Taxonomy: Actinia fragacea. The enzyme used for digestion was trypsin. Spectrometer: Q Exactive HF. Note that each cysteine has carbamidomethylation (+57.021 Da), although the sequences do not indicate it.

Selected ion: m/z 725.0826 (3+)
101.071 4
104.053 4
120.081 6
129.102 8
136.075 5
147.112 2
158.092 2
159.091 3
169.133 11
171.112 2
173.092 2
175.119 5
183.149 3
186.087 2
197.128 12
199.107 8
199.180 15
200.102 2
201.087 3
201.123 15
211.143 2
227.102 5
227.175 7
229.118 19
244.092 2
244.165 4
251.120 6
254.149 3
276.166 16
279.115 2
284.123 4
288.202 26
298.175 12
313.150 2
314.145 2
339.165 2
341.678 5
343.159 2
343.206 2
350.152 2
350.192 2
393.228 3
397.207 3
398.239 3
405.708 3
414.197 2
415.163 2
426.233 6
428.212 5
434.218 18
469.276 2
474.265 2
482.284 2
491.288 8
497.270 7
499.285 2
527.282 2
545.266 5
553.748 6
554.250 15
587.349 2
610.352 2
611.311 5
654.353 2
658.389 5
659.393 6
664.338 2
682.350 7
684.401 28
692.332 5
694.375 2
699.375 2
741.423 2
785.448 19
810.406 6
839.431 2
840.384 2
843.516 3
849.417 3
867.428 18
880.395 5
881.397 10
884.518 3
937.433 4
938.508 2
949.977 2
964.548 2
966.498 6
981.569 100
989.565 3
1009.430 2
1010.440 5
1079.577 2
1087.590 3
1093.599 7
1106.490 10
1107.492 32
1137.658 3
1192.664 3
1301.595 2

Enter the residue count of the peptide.
Its length is 23 residues.

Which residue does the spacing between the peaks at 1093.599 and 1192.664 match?
The peaks are 99.065 apart, matching valine (V) with residue mass 99.068.

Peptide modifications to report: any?
No, nothing to report.

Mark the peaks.
981.57 y9
684.40 y6
288.20 y2
785.45 y7
199.18 a2
298.18 int(PVT)
491.29 y9++
1093.60 b13
227.18 b2
497.27 int(PTGGIA)
426.23 int(PTGGI)
175.12 y1
101.07 immonium Q
884.52 y8
1192.66 b14
254.15 int(GVP)
397.21 int(PIAD)
393.23 y7++
1137.66 y11
474.27 y4
482.28 y9-H2O++
587.35 y5
186.09 int(AGG)
158.09 y1-NH3
314.15 int(GGAQ)
313.15 int(PTGG)
964.55 y9-NH3

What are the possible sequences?
LIPTGGIAGGAQGVPVTPIADIR, probability 99%

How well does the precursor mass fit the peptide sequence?
That is an error of -0.3 ppm, since the calculated m/z is 725.0828.

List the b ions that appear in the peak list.
b2, b13 and b14.